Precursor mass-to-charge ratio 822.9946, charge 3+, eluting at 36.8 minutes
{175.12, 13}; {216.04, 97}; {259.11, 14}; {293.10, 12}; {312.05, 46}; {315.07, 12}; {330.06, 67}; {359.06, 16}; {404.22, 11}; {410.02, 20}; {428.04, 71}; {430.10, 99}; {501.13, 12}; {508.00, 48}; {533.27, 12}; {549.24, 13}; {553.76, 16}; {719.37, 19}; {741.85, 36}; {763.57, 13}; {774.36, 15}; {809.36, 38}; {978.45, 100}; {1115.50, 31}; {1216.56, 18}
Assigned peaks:
y1: 175.12
y4: 404.22
y5: 533.27
y7: 719.37
y10: 978.45
y11: 1115.50
y12: 1216.56
y16^2: 809.36
b3: 430.10
b4: 501.13
y11-H2O^2: 549.24
internal Y[+79.9663]A: 315.07
internal DY[+79.9663]: 359.06
Imm-Y(ph): 216.04
Best candidate: ADY[+79.9663]ADSFTENGTHGSDSVESAAR
Estimated probability: 90%
PTMs: phosphorylation on Y3; Calculated mass: 2465.9609 Da; Precursor error: +0.4 ppm; Bond coverage: 10 of 22; Protein match: Nucleoside diphosphate kinase (ndk, A6TCD7); Residues: 105-127; Species: Klebsiella pneumoniae; Measured neutral mass: 2465.962 Da; Residues whose order the peaks leave open: A1-Y3, D5-F7, T8-G11, G14-D16, S17-V18, S20-A22

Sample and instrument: Material from Klebsiella pneumoniae was analysed. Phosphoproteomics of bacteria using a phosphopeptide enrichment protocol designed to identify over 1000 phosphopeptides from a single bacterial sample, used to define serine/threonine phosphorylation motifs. Sample details: extract: phosphopeptide enrichment. Digestion: trypsin. Tandem mass spectra were obtained on TripleTOF 5600.